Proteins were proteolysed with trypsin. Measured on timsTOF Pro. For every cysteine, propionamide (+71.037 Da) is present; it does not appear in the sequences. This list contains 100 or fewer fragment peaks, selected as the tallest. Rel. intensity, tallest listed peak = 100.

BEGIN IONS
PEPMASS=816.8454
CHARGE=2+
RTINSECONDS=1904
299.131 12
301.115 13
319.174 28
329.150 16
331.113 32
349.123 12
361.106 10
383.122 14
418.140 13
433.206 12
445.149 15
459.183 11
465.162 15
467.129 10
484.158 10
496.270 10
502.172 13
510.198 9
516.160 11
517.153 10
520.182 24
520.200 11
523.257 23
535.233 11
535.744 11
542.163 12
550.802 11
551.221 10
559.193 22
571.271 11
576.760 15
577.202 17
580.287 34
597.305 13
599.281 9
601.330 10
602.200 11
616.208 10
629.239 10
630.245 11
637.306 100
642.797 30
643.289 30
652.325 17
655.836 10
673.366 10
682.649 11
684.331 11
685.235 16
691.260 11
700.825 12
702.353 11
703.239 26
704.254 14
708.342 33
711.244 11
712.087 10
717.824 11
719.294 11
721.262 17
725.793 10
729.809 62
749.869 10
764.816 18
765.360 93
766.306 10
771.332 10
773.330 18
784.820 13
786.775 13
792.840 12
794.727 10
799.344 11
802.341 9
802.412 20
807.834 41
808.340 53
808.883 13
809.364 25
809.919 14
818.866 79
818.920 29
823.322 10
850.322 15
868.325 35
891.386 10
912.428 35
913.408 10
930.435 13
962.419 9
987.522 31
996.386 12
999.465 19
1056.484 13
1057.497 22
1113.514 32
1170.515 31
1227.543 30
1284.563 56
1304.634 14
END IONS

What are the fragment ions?
319.174 -> y(3); 331.113 -> b(3)-H2O; 349.123 -> b(3); 445.149 -> b(5)-H2O; 502.172 -> b(6)-H2O; 520.182 -> b(6); 523.257 -> y(5); 559.193 -> b(7)-H2O; 576.760 -> y(14)-H2O^2; 577.202 -> b(7); 580.287 -> y(6); 616.208 -> b(8)-H2O; 637.306 -> y(7); 642.797 -> y(16)^2; 703.239 -> b(9)-H2O; 708.342 -> y(8); 721.262 -> b(9); 729.809 -> y(17)^2; 764.816 -> y(18)-NH3^2; 765.360 -> y(9); 773.330 -> y(18)^2; 807.834 -> parent-H2O^2; 808.340 -> parent-NH3^2; 850.322 -> b(10)-H2O; 868.325 -> b(10); 912.428 -> y(10); 996.386 -> b(12); 999.465 -> y(11); 1056.484 -> y(12); 1113.514 -> y(13); 1170.515 -> y(14); 1227.543 -> y(15); 1284.563 -> y(16)

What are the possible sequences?
SSCGGGGGSFGAGGGFGSR [almost certain]